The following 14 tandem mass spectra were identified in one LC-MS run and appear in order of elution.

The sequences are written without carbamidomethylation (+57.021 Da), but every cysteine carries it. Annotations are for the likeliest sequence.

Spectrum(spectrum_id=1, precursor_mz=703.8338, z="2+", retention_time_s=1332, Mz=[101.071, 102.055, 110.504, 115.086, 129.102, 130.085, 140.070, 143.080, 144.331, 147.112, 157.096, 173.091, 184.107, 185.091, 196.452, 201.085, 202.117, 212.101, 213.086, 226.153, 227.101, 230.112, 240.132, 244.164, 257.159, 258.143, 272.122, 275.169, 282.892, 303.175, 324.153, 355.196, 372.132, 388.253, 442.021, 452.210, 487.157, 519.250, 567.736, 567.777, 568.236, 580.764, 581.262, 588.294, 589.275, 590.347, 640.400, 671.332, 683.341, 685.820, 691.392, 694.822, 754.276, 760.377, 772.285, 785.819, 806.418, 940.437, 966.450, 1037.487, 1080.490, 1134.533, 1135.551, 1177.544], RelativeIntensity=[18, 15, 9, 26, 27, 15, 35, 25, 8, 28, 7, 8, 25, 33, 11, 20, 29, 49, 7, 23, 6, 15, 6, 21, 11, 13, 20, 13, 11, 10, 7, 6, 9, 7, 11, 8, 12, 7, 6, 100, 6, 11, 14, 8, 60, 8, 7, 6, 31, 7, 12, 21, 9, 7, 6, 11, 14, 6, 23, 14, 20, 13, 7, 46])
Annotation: a1 = 101.071, y1-18 = 129.102, y1-17 = 130.085, y1 = 147.112, a2 = 202.117, b2-18 = 212.101, b2-17 = 213.086, b2 = 230.112, y2-18 = 257.159, y2-17 = 258.143, y2 = 275.169, int PNC = 372.132, y3 = 388.253, int PNCD = 487.157, y10-17^2 = 580.764, y10-17^2 13C = 581.262, y10^2 = 589.275, y5 = 590.347, y6 = 691.392, precursor-18^2 = 694.822, y7 = 806.418, y8 = 966.450, y9 = 1080.490, y10 = 1177.544
Top hit: QTPNCDTTTLQK
Match confidence: 0.99

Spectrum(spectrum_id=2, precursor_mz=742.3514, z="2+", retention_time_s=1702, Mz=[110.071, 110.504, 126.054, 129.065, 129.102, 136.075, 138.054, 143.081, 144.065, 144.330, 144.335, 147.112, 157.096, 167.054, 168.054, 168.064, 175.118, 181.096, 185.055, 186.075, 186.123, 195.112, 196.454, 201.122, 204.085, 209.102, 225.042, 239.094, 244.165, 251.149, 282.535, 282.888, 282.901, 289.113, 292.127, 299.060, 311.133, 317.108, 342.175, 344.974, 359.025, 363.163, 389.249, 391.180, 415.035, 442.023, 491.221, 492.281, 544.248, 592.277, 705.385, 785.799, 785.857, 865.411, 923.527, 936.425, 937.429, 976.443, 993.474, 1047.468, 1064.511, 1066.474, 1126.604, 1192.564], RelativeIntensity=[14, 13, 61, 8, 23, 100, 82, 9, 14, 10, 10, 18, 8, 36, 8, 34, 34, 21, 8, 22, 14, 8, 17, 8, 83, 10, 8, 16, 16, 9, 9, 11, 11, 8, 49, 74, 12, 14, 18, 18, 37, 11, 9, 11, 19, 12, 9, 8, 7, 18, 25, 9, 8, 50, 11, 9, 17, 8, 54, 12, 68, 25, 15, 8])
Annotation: b2 = 129.065, immonium Y = 136.075, y1 = 175.118, b3 = 292.127, int AYQ = 363.163, y3 = 389.249, b5 = 491.221, y6 = 705.385, y7 = 865.411, y8-17 = 976.443, y8 = 993.474, y9 = 1064.511, y10 = 1192.564
Top hit: GAYQAQCSTQTLR
Match confidence: 0.99

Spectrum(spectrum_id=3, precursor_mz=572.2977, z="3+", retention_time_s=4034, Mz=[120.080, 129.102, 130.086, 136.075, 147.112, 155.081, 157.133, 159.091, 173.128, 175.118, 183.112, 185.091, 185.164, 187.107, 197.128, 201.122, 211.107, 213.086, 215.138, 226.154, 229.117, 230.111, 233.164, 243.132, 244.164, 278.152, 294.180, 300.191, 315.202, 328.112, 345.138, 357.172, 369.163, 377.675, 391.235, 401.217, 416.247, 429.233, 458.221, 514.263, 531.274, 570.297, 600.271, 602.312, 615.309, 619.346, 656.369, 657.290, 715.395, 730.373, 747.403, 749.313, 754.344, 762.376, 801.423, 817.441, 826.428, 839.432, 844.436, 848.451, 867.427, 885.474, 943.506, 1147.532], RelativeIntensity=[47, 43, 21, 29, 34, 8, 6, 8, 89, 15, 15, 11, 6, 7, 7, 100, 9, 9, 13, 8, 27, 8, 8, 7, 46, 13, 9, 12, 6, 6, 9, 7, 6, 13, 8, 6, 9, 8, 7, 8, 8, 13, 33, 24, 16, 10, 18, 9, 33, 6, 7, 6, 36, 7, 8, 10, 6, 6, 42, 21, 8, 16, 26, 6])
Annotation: y1-18 = 129.102, y1-17 = 130.086, y1 = 147.112, y2 = 278.152, int TQD = 345.138, int QDI = 357.172, b7-17^2 = 369.163, b7^2 = 377.675, y3 = 391.235, int LTQD = 458.221, b5 = 600.271, y5 = 619.346, y6-17 = 730.373, y6 = 747.403, b7 = 754.344, a8 = 839.432, y7 = 848.451, b8 = 867.427
Top hit: AERENPGLTQDIIMK
Match confidence: 0.99
Probable co-eluting peptide: SLVEIADTAPK [z=2] - b2 = 201.122, y2 = 244.164, b3 = 300.191, y3 = 315.202, y4 = 416.247, b4 = 429.233, y5 = 531.274, y6 = 602.312, y7 = 715.395, y8 = 844.436, y9 = 943.506

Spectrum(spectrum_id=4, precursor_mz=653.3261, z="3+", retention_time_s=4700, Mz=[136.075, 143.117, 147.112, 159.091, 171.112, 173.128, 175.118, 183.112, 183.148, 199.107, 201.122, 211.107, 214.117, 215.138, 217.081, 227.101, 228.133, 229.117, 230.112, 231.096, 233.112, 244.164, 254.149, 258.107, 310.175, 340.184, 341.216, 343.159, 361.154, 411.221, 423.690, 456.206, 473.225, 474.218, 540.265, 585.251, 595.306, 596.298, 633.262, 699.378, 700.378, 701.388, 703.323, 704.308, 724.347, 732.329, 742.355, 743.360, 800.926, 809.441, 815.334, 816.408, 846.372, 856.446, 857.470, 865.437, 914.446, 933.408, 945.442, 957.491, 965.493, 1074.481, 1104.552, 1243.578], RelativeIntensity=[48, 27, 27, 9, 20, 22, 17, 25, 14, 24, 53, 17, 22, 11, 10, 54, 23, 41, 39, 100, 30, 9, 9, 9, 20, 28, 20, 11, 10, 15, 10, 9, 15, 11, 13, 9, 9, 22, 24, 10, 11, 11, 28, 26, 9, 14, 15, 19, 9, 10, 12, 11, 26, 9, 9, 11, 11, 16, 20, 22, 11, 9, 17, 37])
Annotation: immonium Y = 136.075, y1 = 147.112, a2 = 201.122, b2-18 = 211.107, b2 = 229.117, y2 = 310.175, y5-18^2 = 343.159, b5-18 = 456.206, y7^2 = 473.225, b5 = 474.218, y4 = 540.265, y5 = 703.323, y6 = 816.408, y15^2 = 865.437, y16-17^2 = 914.446, y7 = 945.442, y10 = 1243.578
Top hit: LDTSGLKPSNELYTEYK
Match confidence: 0.90

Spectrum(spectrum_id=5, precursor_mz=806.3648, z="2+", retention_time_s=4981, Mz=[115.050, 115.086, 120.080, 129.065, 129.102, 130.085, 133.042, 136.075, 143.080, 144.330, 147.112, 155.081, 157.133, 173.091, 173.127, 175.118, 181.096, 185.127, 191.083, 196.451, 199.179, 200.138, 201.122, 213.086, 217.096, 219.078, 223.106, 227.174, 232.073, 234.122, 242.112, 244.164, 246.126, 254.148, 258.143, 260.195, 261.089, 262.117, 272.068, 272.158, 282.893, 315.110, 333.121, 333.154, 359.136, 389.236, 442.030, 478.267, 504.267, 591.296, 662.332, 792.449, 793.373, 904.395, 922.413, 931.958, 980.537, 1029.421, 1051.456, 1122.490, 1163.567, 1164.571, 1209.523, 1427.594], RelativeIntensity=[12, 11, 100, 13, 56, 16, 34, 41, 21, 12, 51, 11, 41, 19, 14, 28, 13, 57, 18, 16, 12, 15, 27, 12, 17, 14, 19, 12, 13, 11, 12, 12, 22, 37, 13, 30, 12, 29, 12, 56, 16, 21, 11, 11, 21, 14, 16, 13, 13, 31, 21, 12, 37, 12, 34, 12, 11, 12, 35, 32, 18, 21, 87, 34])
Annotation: y1-18 = 129.102, y1-17 = 130.085, y1 = 147.112, a2 = 157.133, b2 = 185.127, int SM-28 = 191.083, int SM = 219.078, a3 = 244.164, b3-18 = 254.148, y2 = 260.195, int EM = 261.089, b3 = 272.158, y3 = 389.236, y4 = 504.267, y5 = 591.296, y6 = 662.332, y7 = 793.373, y8-18 = 904.395, y8 = 922.413, y9 = 1051.456, y10 = 1122.490, y11 = 1209.523, y13 = 1427.594
Top hit: IASMSAEEMASDELK
Match confidence: 0.99

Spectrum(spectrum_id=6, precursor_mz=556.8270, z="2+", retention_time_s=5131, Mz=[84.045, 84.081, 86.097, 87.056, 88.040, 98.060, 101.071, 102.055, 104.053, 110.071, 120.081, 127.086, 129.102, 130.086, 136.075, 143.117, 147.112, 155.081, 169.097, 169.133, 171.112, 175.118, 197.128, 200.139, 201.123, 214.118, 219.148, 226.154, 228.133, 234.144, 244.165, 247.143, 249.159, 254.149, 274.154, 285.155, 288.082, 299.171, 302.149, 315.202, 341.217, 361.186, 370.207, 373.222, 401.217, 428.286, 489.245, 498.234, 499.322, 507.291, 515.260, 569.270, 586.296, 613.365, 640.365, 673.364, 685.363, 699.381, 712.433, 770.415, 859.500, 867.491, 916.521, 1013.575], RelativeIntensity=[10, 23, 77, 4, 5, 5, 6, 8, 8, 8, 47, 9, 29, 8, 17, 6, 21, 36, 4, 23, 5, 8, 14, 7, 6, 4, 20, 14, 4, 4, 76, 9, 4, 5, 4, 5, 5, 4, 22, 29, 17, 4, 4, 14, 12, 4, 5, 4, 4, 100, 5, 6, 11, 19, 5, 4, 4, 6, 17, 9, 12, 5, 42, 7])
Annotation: immonium K-17 = 84.081, immonium L/I = 86.097, immonium N = 87.056, immonium F = 120.081, int PG-28 = 127.086, y1-18 = 129.102, y1-17 = 130.086, y1 = 147.112, int PG = 155.081, int AP = 169.097, a2 = 169.133, b2 = 197.128, int VN = 214.118, int FV-28 = 219.148, a3 = 226.154, y2 = 244.165, int FV = 247.143, b3 = 254.149, int VNA = 285.155, int NAI = 299.171, int PGF = 302.149, y3 = 315.202, int FVN = 361.186, int NAIA = 370.207, a4 = 373.222, b4 = 401.217, y4 = 428.286, y5 = 499.322, y10^2 = 507.291, int PGFVN = 515.260, int PGFVNA = 586.296, y6 = 613.365, b7 = 685.363, y7 = 712.433, y8 = 859.500, y9 = 916.521, y10 = 1013.575
Top hit: VPGFVNAIAPK
Match confidence: 0.99

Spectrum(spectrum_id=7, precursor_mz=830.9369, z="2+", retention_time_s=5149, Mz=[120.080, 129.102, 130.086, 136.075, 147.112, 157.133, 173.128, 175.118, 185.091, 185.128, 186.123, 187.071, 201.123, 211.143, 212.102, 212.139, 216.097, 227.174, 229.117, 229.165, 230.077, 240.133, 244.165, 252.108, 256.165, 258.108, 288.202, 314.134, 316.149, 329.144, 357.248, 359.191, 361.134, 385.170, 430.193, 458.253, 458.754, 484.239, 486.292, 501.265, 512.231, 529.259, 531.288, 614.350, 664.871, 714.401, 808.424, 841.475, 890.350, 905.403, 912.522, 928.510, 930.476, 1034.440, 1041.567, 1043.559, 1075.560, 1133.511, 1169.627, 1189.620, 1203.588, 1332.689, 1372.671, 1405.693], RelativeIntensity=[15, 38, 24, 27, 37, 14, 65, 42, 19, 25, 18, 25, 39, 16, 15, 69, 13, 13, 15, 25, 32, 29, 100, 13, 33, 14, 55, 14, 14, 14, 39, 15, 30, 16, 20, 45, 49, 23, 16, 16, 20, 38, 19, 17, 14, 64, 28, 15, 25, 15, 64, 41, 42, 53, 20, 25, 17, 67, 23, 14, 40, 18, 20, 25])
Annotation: immonium F = 120.080, y1-18 = 129.102, y1-17 = 130.086, y1 = 147.112, y3 = 357.248, y4 = 486.292, y5 = 614.350, y7 = 841.475, y8 = 928.510, y10 = 1189.620, y12 = 1405.693
Top hit: RVTDNFSNLQEPLK
Match confidence: 0.90
Probable co-eluting peptide: SLDNVVEDNMSVDPK [z=2] - b2 = 201.123, y2 = 244.165, b3 = 316.149, y3 = 359.191, b4 = 430.193, b5 = 529.259, y8 = 905.403, y9 = 1034.440, y10 = 1133.511

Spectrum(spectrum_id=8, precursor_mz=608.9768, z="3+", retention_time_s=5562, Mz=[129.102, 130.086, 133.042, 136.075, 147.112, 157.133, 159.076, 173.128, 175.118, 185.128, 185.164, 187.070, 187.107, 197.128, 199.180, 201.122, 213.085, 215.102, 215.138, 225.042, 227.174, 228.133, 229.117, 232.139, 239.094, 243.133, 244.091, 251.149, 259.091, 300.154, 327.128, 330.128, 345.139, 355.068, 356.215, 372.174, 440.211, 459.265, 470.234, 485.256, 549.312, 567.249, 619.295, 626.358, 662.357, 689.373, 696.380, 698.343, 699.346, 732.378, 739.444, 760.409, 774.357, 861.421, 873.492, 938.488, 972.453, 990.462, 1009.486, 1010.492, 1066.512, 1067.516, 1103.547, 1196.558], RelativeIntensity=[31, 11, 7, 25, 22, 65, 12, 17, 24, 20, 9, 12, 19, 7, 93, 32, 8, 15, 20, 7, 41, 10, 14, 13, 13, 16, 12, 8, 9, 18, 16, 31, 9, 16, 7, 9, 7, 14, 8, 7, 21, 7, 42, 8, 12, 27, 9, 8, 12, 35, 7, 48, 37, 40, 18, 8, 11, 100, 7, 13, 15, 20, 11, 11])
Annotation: y1-18 = 129.102, y1-17 = 130.086, y1 = 147.112, b2 = 251.149, b5 = 549.312, b6 = 696.380, y7 = 774.357, b8 = 938.488
Top hit: HLLNAFNQIPGNETEK
Match confidence: 0.90
Probable co-eluting peptide: AIDVDIEGPDVDIEGHK [z=3] - b2 = 185.128, b3 = 300.154, y4 = 470.234, y6 = 698.343, y9 = 1009.486, y10 = 1066.512

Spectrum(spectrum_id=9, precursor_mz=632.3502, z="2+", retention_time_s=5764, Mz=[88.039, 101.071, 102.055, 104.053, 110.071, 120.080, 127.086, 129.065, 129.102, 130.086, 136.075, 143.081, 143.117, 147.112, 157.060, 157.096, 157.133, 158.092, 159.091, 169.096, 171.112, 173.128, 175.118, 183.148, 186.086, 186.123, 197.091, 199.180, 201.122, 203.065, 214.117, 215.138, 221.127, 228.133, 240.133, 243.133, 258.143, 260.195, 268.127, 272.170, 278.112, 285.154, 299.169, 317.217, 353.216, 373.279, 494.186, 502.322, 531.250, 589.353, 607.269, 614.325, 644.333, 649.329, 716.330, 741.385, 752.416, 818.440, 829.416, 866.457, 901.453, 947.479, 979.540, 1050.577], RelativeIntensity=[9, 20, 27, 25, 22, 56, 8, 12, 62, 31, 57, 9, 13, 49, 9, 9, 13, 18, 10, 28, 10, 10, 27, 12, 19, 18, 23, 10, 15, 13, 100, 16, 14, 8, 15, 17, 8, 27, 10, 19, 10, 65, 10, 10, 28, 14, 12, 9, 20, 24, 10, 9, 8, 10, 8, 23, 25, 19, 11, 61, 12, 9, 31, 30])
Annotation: immonium E = 102.055, y1-18 = 129.102, y1-17 = 130.086, immonium Y = 136.075, y1 = 147.112, int NA-28 = 158.092, int NA = 186.086, a2 = 186.123, b2-17 = 197.091, b2 = 214.117, int EI-28 = 215.138, int LN = 228.133, int EI = 243.133, y2 = 260.195, b3-17 = 268.127, int NY = 278.112, b3 = 285.154, int NAL = 299.169, y3 = 373.279, int NYSE = 494.186, y4 = 502.322, y5 = 589.353, y6 = 752.416, y7 = 866.457, y8 = 979.540, y9 = 1050.577
Top hit: VNALNYSEILK
Match confidence: 0.99

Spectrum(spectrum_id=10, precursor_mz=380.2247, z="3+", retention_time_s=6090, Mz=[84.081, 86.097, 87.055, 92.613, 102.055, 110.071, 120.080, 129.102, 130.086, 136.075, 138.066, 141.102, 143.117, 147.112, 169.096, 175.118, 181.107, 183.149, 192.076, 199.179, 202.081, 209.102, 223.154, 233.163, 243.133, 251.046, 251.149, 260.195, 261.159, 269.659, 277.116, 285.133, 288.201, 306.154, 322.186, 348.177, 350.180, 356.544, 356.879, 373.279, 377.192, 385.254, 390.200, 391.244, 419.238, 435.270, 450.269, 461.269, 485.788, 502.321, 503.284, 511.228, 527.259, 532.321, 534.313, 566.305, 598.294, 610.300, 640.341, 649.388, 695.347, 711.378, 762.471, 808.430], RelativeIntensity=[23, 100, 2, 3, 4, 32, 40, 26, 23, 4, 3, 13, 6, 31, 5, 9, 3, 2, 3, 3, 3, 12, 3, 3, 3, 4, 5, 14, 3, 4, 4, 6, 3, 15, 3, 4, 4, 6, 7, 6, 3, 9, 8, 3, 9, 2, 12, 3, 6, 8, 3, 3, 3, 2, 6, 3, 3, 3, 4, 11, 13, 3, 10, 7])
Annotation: immonium K-17 = 84.081, immonium L/I = 86.097, immonium E = 102.055, immonium H = 110.071, immonium F = 120.080, y1-18 = 129.102, y1-17 = 130.086, a2 = 141.102, y1 = 147.112, b2 = 169.096, int AH-28 = 181.107, int AH = 209.102, int HL-28 = 223.154, int LF-28 = 233.163, int EI = 243.133, int HL = 251.149, y2 = 260.195, int LF = 261.159, int FE = 277.116, int PAH = 306.154, int AHL = 322.186, y9^3 = 356.544, y9^3 13C = 356.879, y3 = 373.279, b4 = 377.192, int LFE = 390.200, int PAHL = 419.238, y7^2 = 450.269, y8^2 = 485.788, y4 = 502.321, int LFEI = 503.284, int HLFE = 527.259, y9^2 = 534.313, int PAHLF = 566.305, y5 = 649.388, int PAHLFE = 695.347, y6 = 762.471
Top hit: APAHLFEIIK
Match confidence: 0.99

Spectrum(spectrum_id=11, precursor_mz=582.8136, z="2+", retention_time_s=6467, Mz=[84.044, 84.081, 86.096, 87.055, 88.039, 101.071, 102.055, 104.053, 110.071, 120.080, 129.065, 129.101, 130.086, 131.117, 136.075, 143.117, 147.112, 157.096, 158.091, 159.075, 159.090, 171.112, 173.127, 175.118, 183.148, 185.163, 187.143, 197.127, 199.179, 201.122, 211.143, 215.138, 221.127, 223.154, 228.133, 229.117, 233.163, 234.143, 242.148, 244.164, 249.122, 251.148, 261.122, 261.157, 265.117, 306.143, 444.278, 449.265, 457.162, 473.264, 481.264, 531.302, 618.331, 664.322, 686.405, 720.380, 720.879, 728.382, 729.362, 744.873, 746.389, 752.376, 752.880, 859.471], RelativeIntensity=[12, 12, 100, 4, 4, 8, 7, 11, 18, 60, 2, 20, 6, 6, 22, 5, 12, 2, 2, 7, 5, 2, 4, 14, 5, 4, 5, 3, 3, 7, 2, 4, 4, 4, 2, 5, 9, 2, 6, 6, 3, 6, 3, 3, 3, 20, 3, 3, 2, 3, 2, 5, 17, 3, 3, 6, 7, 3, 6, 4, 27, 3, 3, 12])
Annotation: immonium Q-17 = 84.044, immonium L/I = 86.096, immonium Q = 101.071, immonium F = 120.080, int GL-28 = 143.117, y1-17 = 158.091, b2 = 159.075, immonium W = 159.090, int GL = 171.112, y1 = 175.118, int FI-28 = 233.163, int IQ = 242.148, int FI = 261.157, b3 = 306.143, y4 = 531.302, y5 = 618.331, y6-18 = 728.382, y6-17 = 729.362, y6 = 746.389, y7 = 859.471
Top hit: TGFIQSGLWR
Match confidence: 0.99

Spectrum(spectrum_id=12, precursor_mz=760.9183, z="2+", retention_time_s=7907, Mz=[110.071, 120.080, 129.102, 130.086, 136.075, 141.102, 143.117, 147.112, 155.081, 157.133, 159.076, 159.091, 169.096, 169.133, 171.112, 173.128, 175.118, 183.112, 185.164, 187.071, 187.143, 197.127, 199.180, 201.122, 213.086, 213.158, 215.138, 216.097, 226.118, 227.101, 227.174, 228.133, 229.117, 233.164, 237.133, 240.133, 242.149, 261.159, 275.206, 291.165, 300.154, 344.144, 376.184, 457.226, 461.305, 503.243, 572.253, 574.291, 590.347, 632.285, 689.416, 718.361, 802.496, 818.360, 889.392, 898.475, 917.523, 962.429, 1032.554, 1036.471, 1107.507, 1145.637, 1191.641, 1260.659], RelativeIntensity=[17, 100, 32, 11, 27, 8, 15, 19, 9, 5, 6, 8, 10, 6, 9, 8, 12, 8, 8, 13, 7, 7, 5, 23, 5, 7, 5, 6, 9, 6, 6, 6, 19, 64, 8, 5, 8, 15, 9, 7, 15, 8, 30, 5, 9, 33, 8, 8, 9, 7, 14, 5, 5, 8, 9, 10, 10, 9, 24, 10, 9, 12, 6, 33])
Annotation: immonium F = 120.080, y1-18 = 129.102, y1-17 = 130.086, y1 = 147.112, int IV-28 = 185.164, int LD-28 = 201.122, int IV = 213.158, int LD = 229.117, a2 = 233.164, b2 = 261.159, y2 = 275.206, int DLD = 344.144, b3 = 376.184, int LDLD = 457.226, y4 = 461.305, y5 = 590.347, y6 = 689.416, y7 = 802.496, y8 = 917.523, y9 = 1032.554, y10 = 1145.637, y11 = 1260.659
Top hit: FLDLDDIVESVKK
Match confidence: 0.90

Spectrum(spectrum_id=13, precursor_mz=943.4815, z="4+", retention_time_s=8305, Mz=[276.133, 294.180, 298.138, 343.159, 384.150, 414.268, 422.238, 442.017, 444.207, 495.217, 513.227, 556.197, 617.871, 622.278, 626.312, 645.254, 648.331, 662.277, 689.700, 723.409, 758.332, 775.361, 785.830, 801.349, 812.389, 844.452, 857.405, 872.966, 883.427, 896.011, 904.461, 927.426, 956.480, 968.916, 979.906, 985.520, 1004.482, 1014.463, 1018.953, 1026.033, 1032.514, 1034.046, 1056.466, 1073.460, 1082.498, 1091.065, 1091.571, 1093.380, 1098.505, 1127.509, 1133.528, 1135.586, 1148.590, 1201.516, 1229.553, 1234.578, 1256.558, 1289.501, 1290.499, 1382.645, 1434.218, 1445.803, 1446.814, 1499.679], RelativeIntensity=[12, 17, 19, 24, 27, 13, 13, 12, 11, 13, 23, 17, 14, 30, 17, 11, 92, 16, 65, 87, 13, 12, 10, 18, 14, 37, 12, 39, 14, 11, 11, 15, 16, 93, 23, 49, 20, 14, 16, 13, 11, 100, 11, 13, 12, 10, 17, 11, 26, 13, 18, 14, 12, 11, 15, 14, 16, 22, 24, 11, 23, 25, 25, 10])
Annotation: int PAE = 298.138, b3 = 343.159, b4 = 444.207, b5-18 = 513.227, int PPQPSD = 622.278, b6-18 = 626.312, y18^3 = 689.700, y12^2 = 723.409, y15^2 = 872.966, y25^3 = 956.480, y17^2 = 985.520, y18^2 = 1034.046, y19^2 = 1091.065, y19^2 13C = 1091.571, y25^2 = 1434.218, y12 = 1445.803, y12 13C = 1446.814
Top hit: DVQTSIFLPAEFQNNPPQPSDPDITIVHREPIR
Match confidence: 0.90

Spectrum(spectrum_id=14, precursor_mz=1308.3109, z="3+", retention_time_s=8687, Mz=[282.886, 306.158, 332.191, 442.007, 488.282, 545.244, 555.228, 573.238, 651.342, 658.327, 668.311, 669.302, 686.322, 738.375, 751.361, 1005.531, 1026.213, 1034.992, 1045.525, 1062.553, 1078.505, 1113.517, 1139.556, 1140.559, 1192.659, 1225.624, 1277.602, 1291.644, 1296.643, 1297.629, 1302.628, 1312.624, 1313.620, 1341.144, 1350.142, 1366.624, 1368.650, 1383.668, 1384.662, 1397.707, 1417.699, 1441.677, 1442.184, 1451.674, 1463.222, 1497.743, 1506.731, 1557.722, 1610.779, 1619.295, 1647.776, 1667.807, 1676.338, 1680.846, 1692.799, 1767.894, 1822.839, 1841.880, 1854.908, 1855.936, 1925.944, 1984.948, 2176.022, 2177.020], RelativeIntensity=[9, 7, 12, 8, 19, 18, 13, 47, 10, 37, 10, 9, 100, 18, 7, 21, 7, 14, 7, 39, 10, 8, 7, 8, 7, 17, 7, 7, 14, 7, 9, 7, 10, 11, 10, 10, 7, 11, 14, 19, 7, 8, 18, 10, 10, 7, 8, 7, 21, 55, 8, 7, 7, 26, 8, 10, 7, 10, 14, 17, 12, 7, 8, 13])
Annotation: y3 = 332.191, y5 = 488.282, a5 = 545.244, b5-18 = 555.228, b5 = 573.238, y6 = 651.342, a6 = 658.327, b6-18 = 668.311, b6-17 = 669.302, b6 = 686.322, y7 = 738.375, y10 = 1005.531, b18^2 = 1034.992, y11-17 = 1045.525, y11 = 1062.553, b19^2 = 1078.505, b20-17^2 = 1113.517, y12 = 1225.624, y13 = 1296.643, precursor-17^3 = 1302.628, b25-17^2 = 1341.144, y14 = 1397.707, y29-17^2 = 1497.743, y31-17^2 = 1610.779, y31^2 = 1619.295, b14 = 1647.776, y17 = 1680.846, y18 = 1767.894, y19 = 1854.908, y20 = 1925.944, y22 = 2177.020
Top hit: YNGTHIPESPLQFYVNHASSPSVTAYGPGLSYGVANK
Match confidence: 0.90

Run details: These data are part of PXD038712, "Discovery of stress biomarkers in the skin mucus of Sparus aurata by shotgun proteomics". Sample species: Sparus aurata. Sample details: material: skin mucus; treatment: repeated net-handling. The peptides result from digestion with trypsin. MS/MS acquired on Q Exactive.